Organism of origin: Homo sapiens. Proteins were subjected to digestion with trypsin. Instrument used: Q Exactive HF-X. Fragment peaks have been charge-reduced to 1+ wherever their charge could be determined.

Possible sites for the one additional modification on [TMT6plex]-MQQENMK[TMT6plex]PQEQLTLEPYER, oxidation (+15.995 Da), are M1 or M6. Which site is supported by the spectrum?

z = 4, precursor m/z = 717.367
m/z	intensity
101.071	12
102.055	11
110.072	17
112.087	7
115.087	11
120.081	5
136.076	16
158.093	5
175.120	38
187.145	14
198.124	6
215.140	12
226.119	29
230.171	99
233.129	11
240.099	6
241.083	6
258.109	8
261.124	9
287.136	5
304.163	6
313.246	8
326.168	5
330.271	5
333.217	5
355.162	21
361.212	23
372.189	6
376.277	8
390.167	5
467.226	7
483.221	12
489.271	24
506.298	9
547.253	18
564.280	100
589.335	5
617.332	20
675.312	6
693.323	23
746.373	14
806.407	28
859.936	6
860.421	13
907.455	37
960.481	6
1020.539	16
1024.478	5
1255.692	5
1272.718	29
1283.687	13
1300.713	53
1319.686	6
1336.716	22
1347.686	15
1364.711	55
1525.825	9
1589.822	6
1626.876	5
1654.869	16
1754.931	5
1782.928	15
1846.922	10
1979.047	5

Ion evidence (b1 at 361.212, b2 at 489.271 and b3 at 617.332) fits M6, not M1. M6 is the site: [TMT6plex]-MQQENM[Oxidation]K[TMT6plex]PQEQLTLEPYER.

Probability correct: 0.99
Fragment ions: Q immonium at 101.07, E immonium at 102.06, R-NH3 immonium at 112.09, Y immonium at 136.08, y1-NH3 at 158.09, y1 at 175.12, int LT-CO at 187.15, int PQ-CO at 198.12, int LT at 215.14, int PQ at 226.12, cleaved tag at 230.17, int PY-CO at 233.13, int QE-H2O at 240.10, int QE at 258.11, int PY at 261.12, y2-NH3 at 287.14, y2 at 304.16, a1 at 333.22, int PQE at 355.16, b1 at 361.21, int EPY at 390.17, y3 at 467.23, int PQEQ at 483.22, b2 at 489.27, y4-NH3 at 547.25, y4 at 564.28, a3 at 589.34, b3 at 617.33, y5-H2O at 675.31, y5 at 693.32, b4 at 746.37, y6 at 806.41, b10²⁺ at 859.94, b5 at 860.42, y7 at 907.46, y8 at 1020.54, b7-CH4SO at 1300.71, a7 at 1336.72, b7-NH3 at 1347.69, b7 at 1364.71, b9-CH4SO at 1525.83, b9 at 1589.82, b10-CH4SO at 1654.87, b11-CH4SO at 1782.93, b11 at 1846.92